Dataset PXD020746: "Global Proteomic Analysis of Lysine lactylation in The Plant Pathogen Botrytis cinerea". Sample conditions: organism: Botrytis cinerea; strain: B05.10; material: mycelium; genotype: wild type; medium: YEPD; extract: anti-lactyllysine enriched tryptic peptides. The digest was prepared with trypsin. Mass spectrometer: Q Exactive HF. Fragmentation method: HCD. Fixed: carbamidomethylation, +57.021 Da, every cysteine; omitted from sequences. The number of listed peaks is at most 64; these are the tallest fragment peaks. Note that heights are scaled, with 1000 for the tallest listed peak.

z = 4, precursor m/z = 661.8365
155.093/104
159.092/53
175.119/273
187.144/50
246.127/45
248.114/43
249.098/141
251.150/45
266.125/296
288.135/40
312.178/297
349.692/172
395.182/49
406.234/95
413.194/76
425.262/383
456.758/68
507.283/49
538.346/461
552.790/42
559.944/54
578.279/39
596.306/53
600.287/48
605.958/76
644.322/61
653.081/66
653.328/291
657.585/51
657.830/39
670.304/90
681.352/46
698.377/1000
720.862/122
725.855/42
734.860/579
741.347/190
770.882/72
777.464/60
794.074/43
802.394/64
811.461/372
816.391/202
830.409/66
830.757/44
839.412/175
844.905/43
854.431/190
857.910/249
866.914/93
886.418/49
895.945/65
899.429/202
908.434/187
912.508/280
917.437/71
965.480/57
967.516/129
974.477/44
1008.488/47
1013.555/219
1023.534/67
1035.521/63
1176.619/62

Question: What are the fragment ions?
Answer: [(159.092, "Imm-W"), (175.119, "y(1)+"), (248.114, "b(2)-H2O+"), (249.098, "b(2)-NH3+"), (251.150, "int LH"), (266.125, "b(2)+"), (312.178, "y(2)+"), (349.692, "y(5)++"), (395.182, "b(3)-H2O+"), (406.234, "y(6)++"), (413.194, "b(3)+"), (425.262, "y(3)+"), (456.758, "y(7)++"), (507.283, "y(8)++"), (538.346, "y(4)+"), (552.790, "b(9)++"), (559.944, "y(13)+++"), (578.279, "b(14)+++"), (596.306, "b(10)++"), (644.322, "b(11)-H2O++"), (653.328, "b(11)++"), (657.585, "p-NH3++++"), (657.830, "p-NH3++++ M+1"), (670.304, "b(5)+"), (681.352, "y(5)-NH3+"), (698.377, "y(5)+"), (725.855, "b(12)-H2O++"), (734.860, "b(12)++"), (741.347, "b(6)+"), (770.882, "y(12)++"), (811.461, "y(6)+"), (816.391, "b(13)++"), (830.409, "y(13)-H2O++"), (839.412, "y(13)++"), (854.431, "b(7)+"), (857.910, "b(14)-H2O++"), (866.914, "b(14)++"), (908.434, "b(15)-H2O++"), (912.508, "y(7)+"), (917.437, "b(15)++"), (967.516, "b(8)+"), (1013.555, "y(8)+"), (1023.534, "y(17)++"), (1176.619, "y(9)+")]

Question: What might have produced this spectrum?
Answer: HQFWAALLHSNYYTTLCLLHR
Match probability: 0.99

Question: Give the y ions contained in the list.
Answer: y1, y2, y3, y4, y5, y6, y7, y8, y9, y12, y13 and y17.

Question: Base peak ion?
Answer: The signal at m/z 698.377 is annotated y(5)+: the last 5 residues (CLLHR), charge 1+.

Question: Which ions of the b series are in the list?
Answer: b2, b3, b5, b6, b7, b8, b9, b10, b11, b12, b13, b14 and b15.